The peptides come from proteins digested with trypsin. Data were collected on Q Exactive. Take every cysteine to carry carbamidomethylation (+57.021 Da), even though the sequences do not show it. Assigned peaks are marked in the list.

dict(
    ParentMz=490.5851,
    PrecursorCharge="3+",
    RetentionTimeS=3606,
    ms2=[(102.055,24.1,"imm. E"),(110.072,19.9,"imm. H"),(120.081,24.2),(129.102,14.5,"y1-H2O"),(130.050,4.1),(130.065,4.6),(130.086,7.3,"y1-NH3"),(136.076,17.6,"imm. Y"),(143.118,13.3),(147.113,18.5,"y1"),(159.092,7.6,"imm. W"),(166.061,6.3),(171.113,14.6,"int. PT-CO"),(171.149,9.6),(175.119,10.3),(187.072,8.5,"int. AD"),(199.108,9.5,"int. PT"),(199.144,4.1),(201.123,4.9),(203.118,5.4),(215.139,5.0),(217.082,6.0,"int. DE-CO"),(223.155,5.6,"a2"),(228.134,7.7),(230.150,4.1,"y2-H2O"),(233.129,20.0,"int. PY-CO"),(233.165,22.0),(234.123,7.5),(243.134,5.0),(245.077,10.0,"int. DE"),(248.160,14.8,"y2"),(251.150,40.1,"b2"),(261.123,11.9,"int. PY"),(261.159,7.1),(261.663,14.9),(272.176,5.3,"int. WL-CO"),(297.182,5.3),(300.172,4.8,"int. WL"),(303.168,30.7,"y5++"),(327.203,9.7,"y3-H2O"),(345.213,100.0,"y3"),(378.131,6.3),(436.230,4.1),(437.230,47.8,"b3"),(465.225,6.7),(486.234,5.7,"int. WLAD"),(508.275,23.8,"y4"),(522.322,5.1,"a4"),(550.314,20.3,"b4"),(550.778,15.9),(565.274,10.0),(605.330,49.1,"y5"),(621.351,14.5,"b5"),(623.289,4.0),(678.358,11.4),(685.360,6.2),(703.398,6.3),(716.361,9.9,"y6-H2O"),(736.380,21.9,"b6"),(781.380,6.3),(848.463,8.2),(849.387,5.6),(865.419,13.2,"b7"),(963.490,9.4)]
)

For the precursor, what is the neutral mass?
M = (m/z − 1.00728) × 3 = 1468.733 Da.

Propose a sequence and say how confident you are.
LHWLADEPYPTK, probability 99%

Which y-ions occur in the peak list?
y1, y2, y3, y4 and y5.

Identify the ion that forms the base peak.
That's y3 at m/z 345.213, in other words the last 3 residues (PTK), charge 1+.